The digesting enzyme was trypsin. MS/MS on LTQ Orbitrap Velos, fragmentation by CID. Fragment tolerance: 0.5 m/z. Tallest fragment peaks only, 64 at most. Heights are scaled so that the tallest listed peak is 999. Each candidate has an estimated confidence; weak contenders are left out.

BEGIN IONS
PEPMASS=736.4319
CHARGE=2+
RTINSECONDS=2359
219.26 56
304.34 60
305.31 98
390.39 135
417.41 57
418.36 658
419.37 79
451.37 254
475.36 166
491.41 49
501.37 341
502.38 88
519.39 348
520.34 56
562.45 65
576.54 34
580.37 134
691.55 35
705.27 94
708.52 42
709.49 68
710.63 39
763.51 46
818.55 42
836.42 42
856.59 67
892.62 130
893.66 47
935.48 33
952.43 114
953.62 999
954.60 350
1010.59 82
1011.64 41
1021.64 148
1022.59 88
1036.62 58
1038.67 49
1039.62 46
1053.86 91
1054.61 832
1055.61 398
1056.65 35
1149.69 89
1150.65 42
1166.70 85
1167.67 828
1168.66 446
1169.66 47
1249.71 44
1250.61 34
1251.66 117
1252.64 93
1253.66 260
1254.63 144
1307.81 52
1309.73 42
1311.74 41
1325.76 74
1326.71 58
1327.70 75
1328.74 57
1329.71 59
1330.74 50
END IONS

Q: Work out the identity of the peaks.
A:
451.37	y1 +K(+304.21)
580.37	y2 +E
709.49	y3 +E
856.59	y4 +F
953.62	y5 +P
1054.61	y6 +T
418.36	b1 +(+304.21)-I
519.39	b2 +T
763.51	b4 +PF
892.62	b5 +E
1021.64	b6 +E
562.45	y2-H2O
935.48	y5-H2O
1036.62	y6-H2O
501.37	b2-H2O
390.39	a1
491.41	a2
419.37	b1 13C
502.38	b2-H2O 13C
520.34	b2 13C
710.63	y3 13C
893.66	b5 13C
954.60	y5 13C
1022.59	b6 13C
1055.61	y6 13C

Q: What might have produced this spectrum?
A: (+304.21)-ITPFEEK(+304.21) (high, 99%)

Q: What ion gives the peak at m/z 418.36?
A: Peak m/z 418.36 -> b1: the first residue (I), charge 1+.

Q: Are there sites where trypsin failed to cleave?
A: None were missed.

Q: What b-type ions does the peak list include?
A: b1, b2, b4, b5 and b6.

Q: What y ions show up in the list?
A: y1, y2, y3, y4, y5 and y6.